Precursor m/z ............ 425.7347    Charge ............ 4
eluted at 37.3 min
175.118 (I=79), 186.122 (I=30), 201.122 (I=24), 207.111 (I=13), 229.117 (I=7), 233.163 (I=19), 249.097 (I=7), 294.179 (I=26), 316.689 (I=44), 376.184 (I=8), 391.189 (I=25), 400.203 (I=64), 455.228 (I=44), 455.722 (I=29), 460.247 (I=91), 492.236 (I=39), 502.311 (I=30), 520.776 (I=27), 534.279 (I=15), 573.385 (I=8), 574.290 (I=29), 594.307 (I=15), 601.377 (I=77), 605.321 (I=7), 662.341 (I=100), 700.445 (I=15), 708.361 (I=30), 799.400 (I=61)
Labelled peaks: 175.118 [y1 +R]; 391.189 [y3 +TN[Deamidated]]; 492.236 [y4 +T]; 605.321 [y5 +L]; 662.341 [y6 +G]; 799.400 [y7 +H]; 400.203 [y7++]; 520.776 [y9++ +IQ]; 594.307 [y10++ +F]; 708.361 [y12++ +DL]; 534.279 [y14+++ +GK]; 455.228 [y8-H2O++]; 455.722 [y8-NH3++]; 186.122 [GK internal]; 201.122 [DL-CO internal]; 229.117 [DL internal]; 376.184 [DLF internal]
First choice: VGKDLFIQHGLTTN[Deamidated]R [very strong]
Elemental formula: C75H122N22O23 | Precursor mass error: +2.6 ppm | Backbone bonds with an ion: 10 of 14 | Precursor neutral mass: 1698.910 Da

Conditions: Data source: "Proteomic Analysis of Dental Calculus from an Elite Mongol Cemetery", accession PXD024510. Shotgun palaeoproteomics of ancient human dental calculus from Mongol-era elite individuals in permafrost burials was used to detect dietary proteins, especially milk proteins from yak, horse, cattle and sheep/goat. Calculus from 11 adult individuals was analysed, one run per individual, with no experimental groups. Experimental condition: organism: Homo sapiens; material: dental calculus (archaeological); extract: SP3 protein extraction, trypsin digest. Digested with trypsin.